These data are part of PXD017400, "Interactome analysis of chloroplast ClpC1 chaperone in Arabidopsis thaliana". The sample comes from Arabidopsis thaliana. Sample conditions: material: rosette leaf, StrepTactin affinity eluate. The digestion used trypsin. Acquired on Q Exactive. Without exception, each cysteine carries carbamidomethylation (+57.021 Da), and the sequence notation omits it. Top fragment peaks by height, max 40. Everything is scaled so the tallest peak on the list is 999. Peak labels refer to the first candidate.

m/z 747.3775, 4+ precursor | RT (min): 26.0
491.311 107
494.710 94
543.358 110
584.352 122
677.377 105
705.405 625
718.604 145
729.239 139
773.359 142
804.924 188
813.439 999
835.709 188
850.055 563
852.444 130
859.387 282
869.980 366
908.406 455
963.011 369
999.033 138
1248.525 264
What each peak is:
y8++ 491.31
y10++ 584.35
y13++ 705.41
b7 773.36
y15-NH3++ 804.92
y15++ 813.44
y16++ 869.98
y18++ 963.01
b12 1248.53
Suggested sequence: MGINPIM(ox)MSAGELESGNAGEPAKLIRQR
Posterior probability: 0.40
Runners-up: M(ox)GINPIMMSAGELESGNAGEPAKLIRQR, probability 0.35; MGINPIMM(ox)SAGELESGNAGEPAKLIRQR, probability 0.15
Precursor neutral mass: 2985.481 Da